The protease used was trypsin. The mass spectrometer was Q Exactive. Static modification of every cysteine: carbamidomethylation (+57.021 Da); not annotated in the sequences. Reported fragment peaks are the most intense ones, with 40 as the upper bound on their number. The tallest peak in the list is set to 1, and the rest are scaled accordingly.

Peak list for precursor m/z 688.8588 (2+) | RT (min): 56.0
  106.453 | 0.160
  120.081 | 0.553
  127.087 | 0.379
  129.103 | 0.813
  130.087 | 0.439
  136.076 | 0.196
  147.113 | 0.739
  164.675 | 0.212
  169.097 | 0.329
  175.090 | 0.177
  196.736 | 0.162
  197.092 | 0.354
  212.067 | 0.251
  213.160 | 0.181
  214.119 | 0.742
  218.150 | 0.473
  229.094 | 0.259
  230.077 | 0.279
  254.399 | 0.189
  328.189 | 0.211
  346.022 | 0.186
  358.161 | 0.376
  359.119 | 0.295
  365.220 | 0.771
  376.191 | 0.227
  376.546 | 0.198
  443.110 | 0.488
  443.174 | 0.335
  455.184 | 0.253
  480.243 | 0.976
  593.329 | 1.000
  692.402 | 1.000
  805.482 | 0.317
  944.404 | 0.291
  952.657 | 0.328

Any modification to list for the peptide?
Negative.

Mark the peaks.
120.081 -> F immonium, 129.103 -> y(1)-H2O, 130.087 -> y(1)-NH3, 147.113 -> y(1), 197.092 -> b(2)-NH3, 213.160 -> internal LV, 214.119 -> b(2), 218.150 -> y(2), 229.094 -> internal NN, 230.077 -> internal ND, 328.189 -> internal VID, 358.161 -> internal DEL, 359.119 -> internal NDE, 365.220 -> y(3), 480.243 -> y(4), 593.329 -> y(5), 692.402 -> y(6), 805.482 -> y(7)

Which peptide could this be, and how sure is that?
VNNDELVIDFAK - 0.99

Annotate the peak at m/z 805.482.
m/z 805.482 is due to y(7), that is, the last 7 residues (LVIDFAK), charge 1+.

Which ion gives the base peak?
The signal at m/z 593.329 corresponds to y(5), namely the last 5 residues (IDFAK), charge 1+.

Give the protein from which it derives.
Transcription elongation factor GreA (greA, A0AA87NKW6, Treponema medium), residues 325 to 336.